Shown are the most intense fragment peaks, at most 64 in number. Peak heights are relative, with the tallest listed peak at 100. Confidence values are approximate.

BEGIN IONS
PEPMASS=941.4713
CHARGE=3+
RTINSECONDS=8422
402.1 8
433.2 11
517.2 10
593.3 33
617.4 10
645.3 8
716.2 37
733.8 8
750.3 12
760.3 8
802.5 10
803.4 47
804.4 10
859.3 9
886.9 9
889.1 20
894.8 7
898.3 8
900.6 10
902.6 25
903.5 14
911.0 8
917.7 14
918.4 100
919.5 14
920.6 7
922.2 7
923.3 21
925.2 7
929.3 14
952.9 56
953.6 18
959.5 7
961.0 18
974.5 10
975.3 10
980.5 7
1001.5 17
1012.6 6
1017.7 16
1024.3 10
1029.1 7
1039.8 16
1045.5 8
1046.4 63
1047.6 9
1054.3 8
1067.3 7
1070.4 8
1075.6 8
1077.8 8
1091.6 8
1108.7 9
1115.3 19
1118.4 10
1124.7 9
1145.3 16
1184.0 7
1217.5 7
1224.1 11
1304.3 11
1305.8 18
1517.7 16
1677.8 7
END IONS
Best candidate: [TMT6plex]-SSLGAAWGSPC[Carbamidomethyl]TLC[Carbamidomethyl]QVDPIC[Carbamidomethyl]GK[TMT6plex] 99%
Modified residues: a TMT 6/10/11-plex tag on the N-terminus, carbamidomethylation on C11, carbamidomethylation on C14, carbamidomethylation on C20 and a TMT 6/10/11-plex tag on K22
Calculated monoisotopic mass: 2821.3967 Da
Intensity explained: 62%
Backbone bonds with an ion: 15 of 21
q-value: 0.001
Protein: Fibrillin-1 (FBN1, P35555)
Residues: 877-898
Species: Homo sapiens
Peptide ends: one end was not made by the enzyme
Stretches of unproven order: S1-L3, G4-A5, P10-C11, T12-L13, P18-I19
Identified fragments: {"y5++": 402.1, "y2": 433.2, "b3": 517.2, "y3": 593.3, "a5": 617.4, "b5": 645.3, "b6": 716.2, "b13-H2O++": 750.3, "y11++": 760.3, "y5": 803.4, "y5 iso1": 804.4, "y13++": 889.1, "b7": 902.6, "y6": 918.4, "y6 iso1": 919.5, "b16++": 952.9, "b8": 959.5, "y15++": 961.0, "b17-H2O++": 1001.5, "y7": 1017.7, "b9": 1046.4, "b9 iso1": 1047.6, "y16++": 1054.3, "y8 or y19-NH3++": 1145.3, "b21++": 1224.1, "b13": 1517.7, "b14": 1677.8}

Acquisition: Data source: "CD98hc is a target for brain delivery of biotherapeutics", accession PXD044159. Sample origin: Homo sapiens. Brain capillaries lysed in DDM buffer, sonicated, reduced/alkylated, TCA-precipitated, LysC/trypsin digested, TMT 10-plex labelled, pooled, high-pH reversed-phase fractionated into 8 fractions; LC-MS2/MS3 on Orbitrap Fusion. The protein sample was treated with trypsin for digestion. Spectra from Orbitrap Fusion, fragmentation method CID. Expect fragment mass errors of up to 0.5 m/z.